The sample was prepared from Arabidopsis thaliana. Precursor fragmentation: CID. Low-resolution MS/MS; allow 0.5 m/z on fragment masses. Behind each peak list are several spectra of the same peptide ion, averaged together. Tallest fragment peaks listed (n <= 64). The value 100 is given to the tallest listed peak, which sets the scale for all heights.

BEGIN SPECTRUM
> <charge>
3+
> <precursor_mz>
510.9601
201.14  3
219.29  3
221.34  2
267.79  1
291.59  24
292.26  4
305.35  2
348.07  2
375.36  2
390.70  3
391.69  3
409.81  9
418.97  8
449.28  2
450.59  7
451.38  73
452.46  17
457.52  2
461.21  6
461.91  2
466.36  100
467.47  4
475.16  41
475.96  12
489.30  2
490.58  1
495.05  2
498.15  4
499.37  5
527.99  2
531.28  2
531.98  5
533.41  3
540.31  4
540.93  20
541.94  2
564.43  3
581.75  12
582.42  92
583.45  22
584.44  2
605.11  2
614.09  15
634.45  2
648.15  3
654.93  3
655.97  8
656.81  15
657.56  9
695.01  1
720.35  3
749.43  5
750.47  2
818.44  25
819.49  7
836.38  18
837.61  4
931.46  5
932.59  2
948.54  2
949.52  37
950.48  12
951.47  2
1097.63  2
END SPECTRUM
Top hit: (+304.21)-DLTDSLMK(+304.21) [99%]
Modifications: an iTRAQ 8-plex tag on the N-terminus and an iTRAQ 8-plex tag on K8 | Elemental formula: C52[13C]14H115N15[15N]2O21S | Bonds covered: 6 of 7
Marked peaks: 451.38 = y1 | 582.42 = y2 | 291.59 = y2^2 | 533.41 = b2 | 634.45 = b3 | 749.43 = b4 | 836.38 = b5 | 418.97 = b5^2 | 949.52 = b6 | 475.16 = b6^2 | 540.93 = b7^2 | 564.43 = y2-H2O | 818.44 = b5-H2O | 409.81 = b5-H2O^2 | 466.36 = b6-H2O^2 | 531.98 = b7-H2O^2 | 452.46 = y1 iso1 | 583.45 = y2 iso1 | 750.47 = b4 iso1 | 819.49 = b5-H2O iso1 | 950.48 = b6 iso1